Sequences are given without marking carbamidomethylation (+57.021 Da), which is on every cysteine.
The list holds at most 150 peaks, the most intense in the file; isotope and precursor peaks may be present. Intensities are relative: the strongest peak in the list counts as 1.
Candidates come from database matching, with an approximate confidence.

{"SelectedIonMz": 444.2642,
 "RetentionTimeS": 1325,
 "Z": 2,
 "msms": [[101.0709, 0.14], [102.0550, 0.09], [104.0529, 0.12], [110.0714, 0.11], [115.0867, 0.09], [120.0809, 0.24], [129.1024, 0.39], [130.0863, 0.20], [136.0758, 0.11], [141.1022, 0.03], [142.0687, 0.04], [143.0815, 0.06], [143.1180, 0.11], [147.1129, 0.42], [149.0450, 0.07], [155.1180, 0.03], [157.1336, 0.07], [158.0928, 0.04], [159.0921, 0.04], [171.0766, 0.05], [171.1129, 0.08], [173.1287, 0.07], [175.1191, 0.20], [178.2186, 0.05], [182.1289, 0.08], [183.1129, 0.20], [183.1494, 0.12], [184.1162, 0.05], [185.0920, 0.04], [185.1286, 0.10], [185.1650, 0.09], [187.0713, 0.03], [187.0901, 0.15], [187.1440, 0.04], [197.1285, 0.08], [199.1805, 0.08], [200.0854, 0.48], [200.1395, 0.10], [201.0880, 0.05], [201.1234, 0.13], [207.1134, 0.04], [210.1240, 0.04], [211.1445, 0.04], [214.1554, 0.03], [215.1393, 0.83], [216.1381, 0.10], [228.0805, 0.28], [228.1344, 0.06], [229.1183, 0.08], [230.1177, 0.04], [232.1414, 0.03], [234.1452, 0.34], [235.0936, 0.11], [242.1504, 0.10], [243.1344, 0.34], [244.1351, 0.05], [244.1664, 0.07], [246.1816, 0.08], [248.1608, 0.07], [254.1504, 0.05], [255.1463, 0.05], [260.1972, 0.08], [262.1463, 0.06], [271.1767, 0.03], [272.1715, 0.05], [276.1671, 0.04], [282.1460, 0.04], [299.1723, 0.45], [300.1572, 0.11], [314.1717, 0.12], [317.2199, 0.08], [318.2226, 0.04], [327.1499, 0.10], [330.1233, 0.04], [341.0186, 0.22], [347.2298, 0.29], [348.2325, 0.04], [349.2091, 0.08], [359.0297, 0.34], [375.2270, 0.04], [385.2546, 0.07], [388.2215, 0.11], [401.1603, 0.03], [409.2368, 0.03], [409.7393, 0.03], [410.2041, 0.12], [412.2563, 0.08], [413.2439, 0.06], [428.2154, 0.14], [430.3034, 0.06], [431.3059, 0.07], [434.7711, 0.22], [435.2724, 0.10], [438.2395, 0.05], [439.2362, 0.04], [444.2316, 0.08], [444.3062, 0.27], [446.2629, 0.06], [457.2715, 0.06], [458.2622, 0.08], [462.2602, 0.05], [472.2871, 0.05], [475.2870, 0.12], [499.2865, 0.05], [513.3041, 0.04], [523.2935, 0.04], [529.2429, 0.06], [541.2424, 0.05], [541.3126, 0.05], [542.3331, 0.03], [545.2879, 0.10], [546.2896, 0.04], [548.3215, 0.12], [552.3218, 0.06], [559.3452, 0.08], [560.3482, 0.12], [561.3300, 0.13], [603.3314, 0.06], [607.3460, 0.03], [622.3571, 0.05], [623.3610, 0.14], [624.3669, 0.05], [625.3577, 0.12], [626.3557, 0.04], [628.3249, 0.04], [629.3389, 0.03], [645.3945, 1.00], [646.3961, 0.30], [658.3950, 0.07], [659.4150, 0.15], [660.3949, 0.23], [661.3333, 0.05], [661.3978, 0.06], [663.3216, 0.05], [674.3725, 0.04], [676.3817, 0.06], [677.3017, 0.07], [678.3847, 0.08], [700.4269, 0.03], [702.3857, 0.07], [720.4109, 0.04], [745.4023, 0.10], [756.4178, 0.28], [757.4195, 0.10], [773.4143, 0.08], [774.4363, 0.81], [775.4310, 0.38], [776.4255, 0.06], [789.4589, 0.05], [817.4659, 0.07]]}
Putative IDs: {"IEGLQISK": "99%"}
PTMs: none
Formula: C39H70N10O13
Calculated monoisotopic mass: 886.5124 Da
Precursor error: +1.6 ppm
Intensity explained: 36%
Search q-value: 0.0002
Protein match: Integrin alpha-4 (ITGA4, P13612)
Protein's organism: Homo sapiens
Residues the ladder does not order: none
Interpreted peaks: 645.3945 y6 | 215.1393 a2 | 774.4363 y7 | 299.1723 int GLQ | 147.1129 y1 | 129.1024 y1-H2O | 243.1344 b2 | 234.1452 y2 | 646.3961 y6 iso1 | 347.2298 y3 | 130.0863 y1-NH3 | 428.2154 int EGLQ | 101.0709 imm. Q | 475.2870 y4 | 300.1572 b3 | 102.0550 imm. E | 458.2622 y4-NH3 | 412.2563 int GLQI | 413.2439 b4 | 244.1351 b2 iso1 | 282.1460 b3-H2O | 348.2325 y3 iso1 | 523.2935 b5-H2O

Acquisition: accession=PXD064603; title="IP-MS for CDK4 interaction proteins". The sample is from Homo sapiens. Protease used: trypsin. The fragmentation method was HCD, and the measurements were made on Orbitrap Fusion Lumos.